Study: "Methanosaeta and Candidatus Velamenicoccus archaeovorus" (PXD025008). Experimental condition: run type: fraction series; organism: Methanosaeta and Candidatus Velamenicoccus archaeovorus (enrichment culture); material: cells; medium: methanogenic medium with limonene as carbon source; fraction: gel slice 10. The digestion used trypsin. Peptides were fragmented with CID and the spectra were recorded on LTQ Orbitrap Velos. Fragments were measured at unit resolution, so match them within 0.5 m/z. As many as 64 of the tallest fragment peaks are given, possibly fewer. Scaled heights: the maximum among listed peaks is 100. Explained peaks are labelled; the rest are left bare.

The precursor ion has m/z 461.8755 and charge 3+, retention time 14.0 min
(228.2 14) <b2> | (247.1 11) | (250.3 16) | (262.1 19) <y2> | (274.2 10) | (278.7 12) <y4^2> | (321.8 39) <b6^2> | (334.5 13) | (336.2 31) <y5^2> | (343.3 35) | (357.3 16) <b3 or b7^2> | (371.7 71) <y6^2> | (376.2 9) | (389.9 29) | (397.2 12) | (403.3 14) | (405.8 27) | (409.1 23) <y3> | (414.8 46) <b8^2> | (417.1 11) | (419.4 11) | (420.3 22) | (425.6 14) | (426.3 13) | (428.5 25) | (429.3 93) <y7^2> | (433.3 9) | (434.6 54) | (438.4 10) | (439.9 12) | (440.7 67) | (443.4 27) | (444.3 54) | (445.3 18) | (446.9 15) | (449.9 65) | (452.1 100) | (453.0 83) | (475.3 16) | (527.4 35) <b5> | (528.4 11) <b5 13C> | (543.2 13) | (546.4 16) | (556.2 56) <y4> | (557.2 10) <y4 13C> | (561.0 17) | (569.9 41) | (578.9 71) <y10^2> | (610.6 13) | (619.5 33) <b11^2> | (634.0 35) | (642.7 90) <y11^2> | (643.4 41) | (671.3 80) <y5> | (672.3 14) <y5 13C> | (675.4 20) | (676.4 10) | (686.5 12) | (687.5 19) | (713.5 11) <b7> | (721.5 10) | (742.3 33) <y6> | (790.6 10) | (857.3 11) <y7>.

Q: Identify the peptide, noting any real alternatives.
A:
  VKEGIDADM[Oxidation]M[Oxidation]DK [0.99]

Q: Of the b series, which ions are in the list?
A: b2, b5, b6, b7, b8 and b11.